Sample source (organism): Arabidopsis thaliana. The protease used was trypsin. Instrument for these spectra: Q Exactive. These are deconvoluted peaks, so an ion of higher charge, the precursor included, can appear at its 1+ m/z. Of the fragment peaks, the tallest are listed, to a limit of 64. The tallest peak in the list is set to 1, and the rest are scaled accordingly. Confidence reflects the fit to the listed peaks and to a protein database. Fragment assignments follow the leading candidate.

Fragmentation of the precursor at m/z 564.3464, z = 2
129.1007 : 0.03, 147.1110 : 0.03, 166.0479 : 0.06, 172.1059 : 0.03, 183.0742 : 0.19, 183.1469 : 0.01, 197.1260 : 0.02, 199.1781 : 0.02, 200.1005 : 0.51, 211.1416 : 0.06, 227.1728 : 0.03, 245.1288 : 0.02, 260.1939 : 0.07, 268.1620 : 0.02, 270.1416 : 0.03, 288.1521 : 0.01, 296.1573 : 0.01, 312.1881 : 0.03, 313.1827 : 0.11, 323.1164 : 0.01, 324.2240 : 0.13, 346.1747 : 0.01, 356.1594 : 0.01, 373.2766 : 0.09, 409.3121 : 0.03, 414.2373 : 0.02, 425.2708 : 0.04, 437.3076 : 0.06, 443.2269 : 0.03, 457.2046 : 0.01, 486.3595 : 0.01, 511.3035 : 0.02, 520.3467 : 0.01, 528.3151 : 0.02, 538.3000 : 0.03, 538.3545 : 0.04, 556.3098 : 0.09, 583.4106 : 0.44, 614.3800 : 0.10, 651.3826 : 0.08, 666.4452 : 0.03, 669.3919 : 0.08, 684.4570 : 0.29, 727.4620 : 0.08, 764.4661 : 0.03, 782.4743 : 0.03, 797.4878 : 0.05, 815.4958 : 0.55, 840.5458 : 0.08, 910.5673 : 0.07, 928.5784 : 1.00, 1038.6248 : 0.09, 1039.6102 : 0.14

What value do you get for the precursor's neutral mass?
1126.678 Da, calculated as (m/z − 1.00728) × 2.

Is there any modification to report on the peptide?
No.

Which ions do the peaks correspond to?
147.1110 = y1 | 260.1939 = y2 | 373.2766 = y3 | 486.3595 = y4 | 583.4106 = y5 | 684.4570 = y6 | 815.4958 = y7 | 928.5784 = y8 | 200.1005 = b2 | 313.1827 = b3 | 129.1007 = y1-H2O | 666.4452 = y6-H2O | 797.4878 = y7-H2O | 910.5673 = y8-H2O | 1038.6248 = y9-H2O | 1039.6102 = y9-NH3 | 183.0742 = b2-NH3 | 296.1573 = b3-NH3 | 172.1059 = a2 | 183.1469 = PL-CO internal | 199.1781 = LL-CO internal | 211.1416 = PL internal | 227.1728 = LL internal | 245.1288 = LM internal | 312.1881 = TPL internal | 324.2240 = PLL internal | 346.1747 = LMT internal | 425.2708 = TPLL internal | 437.3076 = PLLL internal | 443.2269 = LMTP internal

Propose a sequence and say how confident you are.
AQLMTPLLLK (0.99)

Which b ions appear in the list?
b2 and b3.